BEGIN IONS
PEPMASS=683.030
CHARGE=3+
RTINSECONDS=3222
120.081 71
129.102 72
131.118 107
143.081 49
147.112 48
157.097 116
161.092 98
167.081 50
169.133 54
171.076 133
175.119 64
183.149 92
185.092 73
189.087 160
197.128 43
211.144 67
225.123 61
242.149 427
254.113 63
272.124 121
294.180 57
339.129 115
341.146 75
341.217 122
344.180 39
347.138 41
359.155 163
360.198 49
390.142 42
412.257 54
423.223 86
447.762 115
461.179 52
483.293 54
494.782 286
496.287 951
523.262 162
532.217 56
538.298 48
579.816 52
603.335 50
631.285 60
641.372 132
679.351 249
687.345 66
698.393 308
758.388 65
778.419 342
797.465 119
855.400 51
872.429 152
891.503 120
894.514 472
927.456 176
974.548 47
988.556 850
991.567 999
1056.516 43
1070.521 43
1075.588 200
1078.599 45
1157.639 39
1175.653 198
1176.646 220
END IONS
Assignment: LQVAAGM[Oxidation]ANPSPPVGPALGQR (secure, 99%)
Modified residues: oxidation on M7; Chemical formula: C88H147N27O27S; Calculated monoisotopic mass: 2046.0680 Da; Explained intensity: 55%; Bond coverage: 15 of 20; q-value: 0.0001; Protein: Large ribosomal subunit protein uL11 (rplK, Q9KV34); Residues: 11-31; Measured neutral mass: 2046.068 Da; Stretches of unproven order: L1-Q2, G6-M7, P16-L18, G19-Q20
Ion assignments:
129.10 int(VG-CO)
143.08 int(AA)
157.10 int(VG)
167.08 int(PS-H2O)
169.13 int(PV-CO)
175.12 y1
185.09 int(PS)
197.13 int(PV)
225.12 b2-NH3
242.15 b2
294.18 int(PPV)
341.22 b3
347.14 int(AAGM[Oxidation])
360.20 y3
390.14 int(GM[Oxidation]AN)
412.26 b4
447.76 y9++
483.29 b5
496.29 y10++
579.82 y12-NH3++
641.37 y6
687.35 b7
698.39 y7
758.39 b8
797.47 y8
855.40 b9-NH3
872.43 b9
894.51 y9
974.55 y10-NH3
991.57 y10
1056.52 b11
1078.60 y11
1157.64 y12-H2O
1175.65 y12

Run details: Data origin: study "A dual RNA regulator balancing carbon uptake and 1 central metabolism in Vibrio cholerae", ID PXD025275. Organism(s): Vibrio cholerae O1 biovar El Tor str. N16961. Sample conditions: material: cell lysate immunoprecipitate; genotype: wild type with SPA-tagged vcdP over-expression plasmid; treatment: anti-FLAG pull-down; medium: LB; time: mid-log phase. Proteolytic enzyme: trypsin. Spectra were recorded on Q Exactive Plus using HCD fragmentation.